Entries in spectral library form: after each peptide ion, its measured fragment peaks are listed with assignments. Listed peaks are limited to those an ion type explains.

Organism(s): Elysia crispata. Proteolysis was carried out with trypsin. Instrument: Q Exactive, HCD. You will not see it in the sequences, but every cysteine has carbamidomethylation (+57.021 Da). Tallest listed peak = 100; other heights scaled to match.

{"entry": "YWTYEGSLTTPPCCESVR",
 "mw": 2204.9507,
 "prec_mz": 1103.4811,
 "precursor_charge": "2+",
 "mz": [1004.431, 1206.528, 1463.662, 1105.486, 350.149, 987.405, 265.119, 1319.595, 650.298, 433.184, 451.194, 322.156, 293.115, 159.091, 175.119],
 "rel": [100, 29, 27, 25, 18, 14, 11, 11, 10, 10, 9, 9, 9, 8, 6],
 "label": ["y8", "y10", "y13", "y9", "b2", "y8-17", "internal TY", "y11", "y5", "b3-18", "b3", "a2", "internal YE", "imm. W", "y1"]}
Confidence: 99%

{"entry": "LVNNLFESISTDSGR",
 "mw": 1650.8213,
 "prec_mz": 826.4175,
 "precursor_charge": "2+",
 "mz": [1098.512, 951.434, 822.391, 120.081, 319.173, 175.119, 342.178, 622.279, 185.165, 735.356, 213.159, 232.141, 1325.631],
 "rel": [100, 83, 72, 63, 57, 53, 42, 39, 36, 35, 27, 23, 21],
 "label": ["y10", "y9", "y8", "imm. F", "y3", "y1", "internal NNL", "y6", "a2", "y7", "b2", "y2", "y12"]}
Confidence: 99%

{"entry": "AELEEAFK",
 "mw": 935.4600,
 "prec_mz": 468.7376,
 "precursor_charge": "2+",
 "mz": [86.097, 173.092, 201.087, 102.055, 129.102, 147.113, 120.081, 84.081, 130.086, 294.181, 736.383, 84.045, 365.219, 494.262, 623.301, 443.213, 330.130, 314.172, 372.176],
 "rel": [100, 34, 22, 20, 19, 16, 16, 15, 10, 10, 7, 6, 6, 5, 5, 4, 4, 4, 3],
 "label": ["imm. L/I", "a2", "b2", "imm. E", "y1-18", "y1", "imm. F", "imm. K-17", "y1-17", "y2", "y6", "imm. E-18", "y3", "y4", "y5", "b4", "internal EEA", "b3", "internal ELE"]}
Confidence: 99%